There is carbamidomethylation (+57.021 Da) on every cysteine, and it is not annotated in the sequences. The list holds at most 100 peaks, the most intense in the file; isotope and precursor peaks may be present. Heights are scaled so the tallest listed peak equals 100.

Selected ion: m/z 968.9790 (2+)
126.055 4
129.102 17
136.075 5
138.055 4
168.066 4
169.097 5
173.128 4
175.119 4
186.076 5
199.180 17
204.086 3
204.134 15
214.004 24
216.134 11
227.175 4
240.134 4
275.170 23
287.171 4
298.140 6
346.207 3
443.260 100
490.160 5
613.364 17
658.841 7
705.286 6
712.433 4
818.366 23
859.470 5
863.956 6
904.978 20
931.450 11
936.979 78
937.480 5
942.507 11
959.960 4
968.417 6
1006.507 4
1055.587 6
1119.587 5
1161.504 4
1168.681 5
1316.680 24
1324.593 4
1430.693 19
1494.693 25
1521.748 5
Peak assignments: {"204.134": "y2", "275.170": "y3", "346.207": "y4", "443.260": "y5", "613.364": "y7", "712.433": "y8", "859.470": "y9", "1006.507": "y10", "1119.587": "y11", "1521.748": "y14", "216.134": "b2", "287.171": "b3", "705.286": "b6", "818.366": "b7", "931.450": "b8", "1324.593": "b11", "1494.693": "b13", "129.102": "y1-H2O", "942.507": "y10-CH4SO", "1055.587": "y11-CH4SO", "1168.681": "y12-CH4SO", "1430.693": "b13-CH4SO", "936.979": "parent-CH4SO²⁺", "169.097": "internal-PA", "199.180": "internal-IL-CO", "227.175": "internal-IL", "240.134": "internal-PAA", "490.160": "internal-AECE", "937.480": "parent-CH4SO²⁺ iso1"}
Candidates, best first:
#1 SKAECEILM[+15.9949]M[+15.9949]VGLPAAGK (99%)
Modifications: oxidation on M9 and oxidation on M10
Mass error: -1.7 ppm
Cleavages seen: 13 of 17
Protein: Heterogeneous nuclear ribonucleoprotein U-like protein 1 (Hnrnpul1, Q8VDM6)
Residues: 418-435
Species: Mus musculus
Observed mass: 1935.943 Da
Residues whose order the peaks leave open: S1-K2, C5-E6, G12-L13, G17-K18

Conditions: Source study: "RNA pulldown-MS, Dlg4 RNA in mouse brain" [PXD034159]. Taxonomy: Mus musculus. The digest was prepared with trypsin. MS used: Q Exactive HF.